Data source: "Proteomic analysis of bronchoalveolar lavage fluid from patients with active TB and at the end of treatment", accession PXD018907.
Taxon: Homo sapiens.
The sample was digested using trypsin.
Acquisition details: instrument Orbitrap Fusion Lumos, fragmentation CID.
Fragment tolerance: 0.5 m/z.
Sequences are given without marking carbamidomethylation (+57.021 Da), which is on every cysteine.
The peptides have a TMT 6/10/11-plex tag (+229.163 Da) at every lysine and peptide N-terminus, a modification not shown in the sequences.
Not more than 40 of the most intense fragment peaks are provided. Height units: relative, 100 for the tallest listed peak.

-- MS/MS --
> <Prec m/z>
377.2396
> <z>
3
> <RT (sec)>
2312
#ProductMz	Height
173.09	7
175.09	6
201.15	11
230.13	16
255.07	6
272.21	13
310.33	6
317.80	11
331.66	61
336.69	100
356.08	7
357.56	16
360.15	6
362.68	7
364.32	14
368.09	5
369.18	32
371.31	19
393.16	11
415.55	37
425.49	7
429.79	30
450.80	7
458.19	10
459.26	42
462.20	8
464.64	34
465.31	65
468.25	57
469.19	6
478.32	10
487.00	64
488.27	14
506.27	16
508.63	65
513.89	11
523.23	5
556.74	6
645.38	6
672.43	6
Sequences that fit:
  YLRPVPR - 0.99
Modifications: only the fixed ones; Chemical formula: C50[13C]4H89N14[15N]O11; Theoretical neutral mass: 1128.6971 Da; Mass error: -0.1 ppm; Backbone bonds with an ion: 5 of 6; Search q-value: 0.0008
Interpreted peaks: y1 at 175.09, y2-NH3 at 255.07, y2 at 272.21, b3++ at 331.66, y6++ at 369.18, b1 at 393.16, b5++ at 429.79, y4 at 468.25, y4 M+1 at 469.19, a2 or b6++ at 478.32, b2-H2O at 488.27, b2 at 506.27, b3-NH3 at 645.38